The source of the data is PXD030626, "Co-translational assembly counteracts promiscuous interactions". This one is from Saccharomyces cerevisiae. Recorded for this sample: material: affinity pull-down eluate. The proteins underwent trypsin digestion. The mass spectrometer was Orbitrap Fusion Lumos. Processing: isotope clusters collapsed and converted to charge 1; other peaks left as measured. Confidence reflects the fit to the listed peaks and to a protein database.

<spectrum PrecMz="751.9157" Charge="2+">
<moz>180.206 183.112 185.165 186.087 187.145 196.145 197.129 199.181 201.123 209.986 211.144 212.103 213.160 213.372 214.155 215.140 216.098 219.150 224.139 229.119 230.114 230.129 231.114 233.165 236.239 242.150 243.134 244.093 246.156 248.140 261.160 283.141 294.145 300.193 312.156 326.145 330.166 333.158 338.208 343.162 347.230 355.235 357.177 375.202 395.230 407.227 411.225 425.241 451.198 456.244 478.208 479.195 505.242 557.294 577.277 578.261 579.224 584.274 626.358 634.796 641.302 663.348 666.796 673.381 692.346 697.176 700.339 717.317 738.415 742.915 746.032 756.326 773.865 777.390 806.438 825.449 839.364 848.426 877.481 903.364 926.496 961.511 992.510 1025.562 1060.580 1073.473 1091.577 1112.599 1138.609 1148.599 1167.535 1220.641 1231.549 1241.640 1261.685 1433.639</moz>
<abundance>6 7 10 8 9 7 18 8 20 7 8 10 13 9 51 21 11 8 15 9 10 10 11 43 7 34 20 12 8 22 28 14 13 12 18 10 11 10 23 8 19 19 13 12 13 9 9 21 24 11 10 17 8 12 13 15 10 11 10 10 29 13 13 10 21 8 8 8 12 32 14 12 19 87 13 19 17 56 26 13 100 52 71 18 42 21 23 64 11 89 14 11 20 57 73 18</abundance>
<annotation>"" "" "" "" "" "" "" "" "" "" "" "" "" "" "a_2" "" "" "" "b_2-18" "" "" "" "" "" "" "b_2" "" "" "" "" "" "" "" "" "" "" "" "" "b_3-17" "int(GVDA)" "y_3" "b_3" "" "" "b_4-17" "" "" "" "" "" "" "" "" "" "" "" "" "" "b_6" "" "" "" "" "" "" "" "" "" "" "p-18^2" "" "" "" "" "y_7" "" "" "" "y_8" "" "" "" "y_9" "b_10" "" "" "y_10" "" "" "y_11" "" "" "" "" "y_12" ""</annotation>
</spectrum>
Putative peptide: QLLGVDANTLMSLK
Probability: 99%
Modifications: none | Calculated mass: 1501.8174 Da | Share of listed intensity explained: 28% | Backbone bonds with an ion: 8 of 13 | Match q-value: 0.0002 | Species: Saccharomyces cerevisiae | Precursor neutral mass: 1501.817 Da